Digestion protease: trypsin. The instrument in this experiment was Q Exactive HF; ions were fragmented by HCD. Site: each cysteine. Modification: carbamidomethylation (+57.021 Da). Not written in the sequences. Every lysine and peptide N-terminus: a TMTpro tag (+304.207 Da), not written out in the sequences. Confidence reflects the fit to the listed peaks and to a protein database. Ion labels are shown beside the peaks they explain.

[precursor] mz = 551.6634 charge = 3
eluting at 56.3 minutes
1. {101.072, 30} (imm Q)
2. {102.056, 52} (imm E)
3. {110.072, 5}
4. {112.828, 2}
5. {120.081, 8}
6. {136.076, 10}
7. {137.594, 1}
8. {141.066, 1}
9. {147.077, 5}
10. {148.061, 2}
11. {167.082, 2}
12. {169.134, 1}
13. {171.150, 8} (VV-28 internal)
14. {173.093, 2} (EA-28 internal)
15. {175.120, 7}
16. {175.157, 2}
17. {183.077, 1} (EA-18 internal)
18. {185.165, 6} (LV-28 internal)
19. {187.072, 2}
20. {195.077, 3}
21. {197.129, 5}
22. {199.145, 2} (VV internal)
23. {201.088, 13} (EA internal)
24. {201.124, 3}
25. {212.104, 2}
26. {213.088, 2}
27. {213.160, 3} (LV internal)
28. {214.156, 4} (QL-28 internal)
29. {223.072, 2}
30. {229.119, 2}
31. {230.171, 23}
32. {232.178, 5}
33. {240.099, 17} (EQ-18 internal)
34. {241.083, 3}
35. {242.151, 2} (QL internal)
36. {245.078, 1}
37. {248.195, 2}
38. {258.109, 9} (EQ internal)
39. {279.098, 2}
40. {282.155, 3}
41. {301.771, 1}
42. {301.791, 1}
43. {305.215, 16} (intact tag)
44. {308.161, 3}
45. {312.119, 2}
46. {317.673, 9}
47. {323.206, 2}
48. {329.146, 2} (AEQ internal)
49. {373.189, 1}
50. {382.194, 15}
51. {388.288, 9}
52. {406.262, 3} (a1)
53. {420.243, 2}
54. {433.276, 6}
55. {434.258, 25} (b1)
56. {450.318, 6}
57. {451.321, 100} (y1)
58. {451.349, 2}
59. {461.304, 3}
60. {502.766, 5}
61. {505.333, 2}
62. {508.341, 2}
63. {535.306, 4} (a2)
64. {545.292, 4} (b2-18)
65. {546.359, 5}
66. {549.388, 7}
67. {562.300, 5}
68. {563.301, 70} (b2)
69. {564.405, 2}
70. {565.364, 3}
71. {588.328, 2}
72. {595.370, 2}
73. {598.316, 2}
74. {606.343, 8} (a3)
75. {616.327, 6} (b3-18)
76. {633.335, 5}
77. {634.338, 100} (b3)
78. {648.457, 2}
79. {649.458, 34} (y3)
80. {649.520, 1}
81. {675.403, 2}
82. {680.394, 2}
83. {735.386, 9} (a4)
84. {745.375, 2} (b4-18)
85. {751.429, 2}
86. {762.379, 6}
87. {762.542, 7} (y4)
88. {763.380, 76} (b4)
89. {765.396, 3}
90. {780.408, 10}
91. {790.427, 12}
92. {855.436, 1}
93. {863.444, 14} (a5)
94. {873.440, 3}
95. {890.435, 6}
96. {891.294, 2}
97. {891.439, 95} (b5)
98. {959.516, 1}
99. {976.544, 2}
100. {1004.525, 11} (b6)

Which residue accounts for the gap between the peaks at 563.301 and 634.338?
With a residue mass of 71.037, alanine (A) matches the gap of 71.037.

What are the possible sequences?
EEAEQLVVK
Confidence: 99%

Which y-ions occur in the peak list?
y1, y3 and y4.

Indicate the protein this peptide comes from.
Proteasome subunit beta type-6 (PBA1, Q8LD27), residues 162 to 170; the same sequence is also encoded elsewhere (other genes: 1).

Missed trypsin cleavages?
Zero.